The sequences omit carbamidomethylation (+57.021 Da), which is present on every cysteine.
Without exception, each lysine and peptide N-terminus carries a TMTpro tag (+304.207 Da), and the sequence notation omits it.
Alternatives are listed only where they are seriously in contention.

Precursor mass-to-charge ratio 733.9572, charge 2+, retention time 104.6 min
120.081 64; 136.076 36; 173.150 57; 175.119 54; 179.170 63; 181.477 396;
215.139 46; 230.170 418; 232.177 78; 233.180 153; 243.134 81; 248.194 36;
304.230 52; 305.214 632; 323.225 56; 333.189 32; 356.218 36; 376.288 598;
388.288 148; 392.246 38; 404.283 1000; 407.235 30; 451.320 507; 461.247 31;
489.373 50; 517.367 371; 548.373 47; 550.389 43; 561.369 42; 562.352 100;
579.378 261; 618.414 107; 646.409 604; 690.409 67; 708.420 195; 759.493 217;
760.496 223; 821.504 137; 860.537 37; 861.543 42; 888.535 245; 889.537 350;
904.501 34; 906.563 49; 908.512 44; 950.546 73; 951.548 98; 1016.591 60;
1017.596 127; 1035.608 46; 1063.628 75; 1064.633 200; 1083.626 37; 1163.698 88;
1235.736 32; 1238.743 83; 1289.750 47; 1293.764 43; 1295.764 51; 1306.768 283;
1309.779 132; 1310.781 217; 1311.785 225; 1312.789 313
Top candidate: VLELEQK, 99%
PTMs: only the fixed ones; Calculated mass: 1465.9001 Da; Precursor mass error: -0.2 ppm; Intensity explained: 55%; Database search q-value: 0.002; Protein match: Cytospin-B (Specc1, Q5SXY1); Position in protein: 462-468; Organism: Mus musculus; Observed mass: 1465.900 Da; Order not shown by the fragments: none
Labelled peaks:
* 215.14 = int LE-CO
* 243.13 = int LE
* 305.21 = tag ion
* 356.22 = int LEL
* 376.29 = a1
* 404.28 = b1
* 451.32 = y1
* 489.37 = a2
* 517.37 = b2
* 561.37 = y2-H2O
* 562.35 = y2-NH3
* 579.38 = y2
* 618.41 = a3
* 646.41 = b3
* 690.41 = y3-H2O
* 708.42 = y3
* 759.49 = b4
* 821.50 = y4
* 860.54 = a5
* 888.54 = b5
* 950.55 = y5
* 1016.59 = b6
* 1063.63 = y6

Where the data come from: Species listed for the study: Homo sapiens and Mus musculus. The study tests whether the enzyme PCMT1 forms the C-terminal cyclic imide degron recognised by cereblon (CRBN), and how PCMT1 and CRBN regulate substrates such as GLUL and PPA1. The deposited runs are high-pH fractions of one TMT-multiplexed proteome of hippocampus from wild-type and Crbn knockout mice, with 4 mice per genotype. Urea lysis, reduction and alkylation, methanol-chloroform precipitation, Lys-C/trypsin digestion, TMTpro 16-plex labelling, high-pH reverse-phase fractionation into 20 pooled fractions, LC-MS/MS on an Orbitrap Eclipse. Experimental condition: run type: fraction series; material: hippocampus; tmt channels: wild type and Crbn knockout mice (4 each); fraction: 7. The digest was prepared with trypsin. Fragmentation by HCD; spectra measured on Orbitrap Eclipse.